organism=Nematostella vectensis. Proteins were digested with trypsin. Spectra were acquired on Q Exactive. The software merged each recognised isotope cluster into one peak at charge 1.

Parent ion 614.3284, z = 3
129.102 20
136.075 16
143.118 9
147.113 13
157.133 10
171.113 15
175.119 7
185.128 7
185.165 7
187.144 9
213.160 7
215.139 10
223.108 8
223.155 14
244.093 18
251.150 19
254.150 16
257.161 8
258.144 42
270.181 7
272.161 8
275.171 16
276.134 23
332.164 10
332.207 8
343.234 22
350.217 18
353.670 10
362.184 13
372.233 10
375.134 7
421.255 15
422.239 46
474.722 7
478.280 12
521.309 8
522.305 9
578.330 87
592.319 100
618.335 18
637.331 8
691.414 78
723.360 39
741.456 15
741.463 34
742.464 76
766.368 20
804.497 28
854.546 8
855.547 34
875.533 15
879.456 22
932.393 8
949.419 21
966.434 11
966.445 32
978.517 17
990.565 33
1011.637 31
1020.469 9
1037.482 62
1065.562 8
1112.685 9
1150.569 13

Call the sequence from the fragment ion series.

Precursor m/z 614.3284 at 3+ works out to 1839.963 Da neutral mass.

Start at 19.018 (water plus a proton) and follow the y series from the C-terminus:
y1 147.113: +128.095 = K
y2 275.171: +128.058 = Q
y3 422.239: +147.068 = F
y4 521.309: +99.070 = V
y5 578.330: +57.021 = G
y6 691.414: +113.084 = L/I
y7 804.497: +113.083 = L/I
y8 875.533: +71.036 = A
y9 990.565: +115.032 = D
Whole peptide (MH+) minus the last y ion: 850.41 = a stretch of undetermined residues

b-ion series, N-terminus onward, starting at 1.007 (a proton):
b2 251.150: +250.143 = perhaps H + L/I (order unknown)
b3 350.217: +99.067 = V
b4 421.255: +71.038 = A
b5 478.280: +57.025 = G
b6 592.319: +114.039 = N
b7 723.360: +131.041 = M
b9 966.445: +243.085 = perhaps D + Q, or E + N, or G + W (order unknown)
b10 1037.482: +71.037 = A
b11 1150.569: +113.087 = L/I

The complement of y 990.565 lies 128.05 from b 723.360: Q

Together the steps give <gap 250.143>VAGNMQDALLGVFQK, with each open stretch written as its mass. L stands for leucine or isoleucine, which have the same mass.

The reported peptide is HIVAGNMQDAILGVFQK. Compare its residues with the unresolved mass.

- HI: calculated 250.143, observed 250.143
The peptide's calculated mass is 1839.967 Da.

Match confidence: secure
Peak assignments: 129.102 is y1-H2O; 143.118 is internal-VA-CO; 147.113 is y1; 157.133 is internal-AI-CO; 171.113 is internal-VA; 185.128 is internal-AI; 185.165 is internal-IV-CO; 213.160 is internal-IV; 223.155 is a2; 244.093 is internal-QD; 251.150 is b2; 257.161 is y2-H2O; 258.144 is y2-NH3; 270.181 is internal-LGV; 275.171 is y2; 276.134 is internal-FQ; 332.207 is b3-H2O; 350.217 is b3; 353.670 is b7-NH3^2; 362.184 is b7^2; 375.134 is internal-MQD; 421.255 is b4; 422.239 is y3; 474.722 is b9-H2O^2; 478.280 is b5; 521.309 is y4; 578.330 is y5; 592.319 is b6; 691.414 is y6; 723.360 is b7; 804.497 is y7; 875.533 is y8; 949.419 is b9-NH3; 966.445 is b9; 990.565 is y9; 1037.482 is b10; 1150.569 is b11